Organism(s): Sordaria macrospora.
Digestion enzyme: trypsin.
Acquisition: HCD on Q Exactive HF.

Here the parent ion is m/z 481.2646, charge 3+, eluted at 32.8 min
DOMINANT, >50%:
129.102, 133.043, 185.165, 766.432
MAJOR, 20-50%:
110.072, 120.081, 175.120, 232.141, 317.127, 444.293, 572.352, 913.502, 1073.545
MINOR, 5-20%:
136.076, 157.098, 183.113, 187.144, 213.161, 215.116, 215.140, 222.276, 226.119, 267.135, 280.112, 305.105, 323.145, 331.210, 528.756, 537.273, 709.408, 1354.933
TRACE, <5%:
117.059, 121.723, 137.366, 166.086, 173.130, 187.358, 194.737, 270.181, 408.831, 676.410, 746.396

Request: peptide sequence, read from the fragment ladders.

The precursor, m/z 481.2646 with charge state 3+, has neutral mass 1440.772 Da.

Reading from the C-terminal end, the y series starts at water plus a proton (19.018):
y1 175.120: +156.102 = R
y2 232.141: +57.021 = G
y3 331.210: +99.069 = V
y4 444.293: +113.083 = L/I
y5 572.352: +128.059 = Q
y6 709.408: +137.056 = H
y7 766.432: +57.024 = G
y8 913.502: +147.070 = F
y9 1073.545: +160.043 = C(+57.02)
The whole peptide (MH+) lies 368.23 above the last y ion, matching an unread stretch

For the b series, read from the N-terminus and start from a proton (1.007):
b2 213.161: +212.154 = a gap that may be L/I + V (this step gives no order)
b3 270.181: +57.020 = G

Across the two ladders, b 270.181 to the complement of y 1073.545: 99.06 = V

From these steps alone: {212.154}GVC[+57.0215]FGHQLVGR. L is written for L/I.

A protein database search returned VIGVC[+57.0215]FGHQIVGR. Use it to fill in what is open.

VI accounts for the 212.154 gap (calc. 212.152).
Peptide mass: 1440.766 Da (calculated).

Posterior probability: 99%
Annotated peaks:
175.120  y1
232.141  y2
331.210  y3
444.293  y4
572.352  y5
709.408  y6
766.432  y7
913.502  y8
1073.545  y9
537.273  y9²⁺
213.161  b2
270.181  b3
215.116  y2-NH3
528.756  y9-NH3²⁺
185.165  a2
129.102  int. GV-CO
157.098  int. GV
317.127  int. GVC[+57.0215]
323.145  int. GHQ
110.072  imm. H
120.081  imm. F
133.043  imm. C(cam)